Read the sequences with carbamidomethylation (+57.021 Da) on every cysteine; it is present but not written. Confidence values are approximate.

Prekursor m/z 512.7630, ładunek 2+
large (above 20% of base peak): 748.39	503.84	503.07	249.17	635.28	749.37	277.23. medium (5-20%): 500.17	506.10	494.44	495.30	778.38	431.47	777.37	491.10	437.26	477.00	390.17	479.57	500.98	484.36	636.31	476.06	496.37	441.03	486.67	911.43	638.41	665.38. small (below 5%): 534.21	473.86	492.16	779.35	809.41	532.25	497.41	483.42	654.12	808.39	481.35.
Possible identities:
* LYLTEEEK (prob. 0.99)
Modifications: none | Precursor error: -1.0 ppm | Share of listed intensity explained: 54% | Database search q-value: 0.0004 | Precursor neutral mass: 1023.511 Da
Fragment assignments: a2 249.17 | b2 277.23 | b3 390.17 | precursor-H2O^2+ 503.84 | y4 534.21 | y5 635.28 | y5 M+1 636.31 | y6 748.39 | b6 749.37 | y7 911.43

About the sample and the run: Sample species: Magallana gigas. Sample conditions: material: gill mitochondria; extract: phosphoprotein-enriched mitochondrial proteins. Peptides were generated by digestion with trypsin. Fragment tolerance: 0.5 m/z.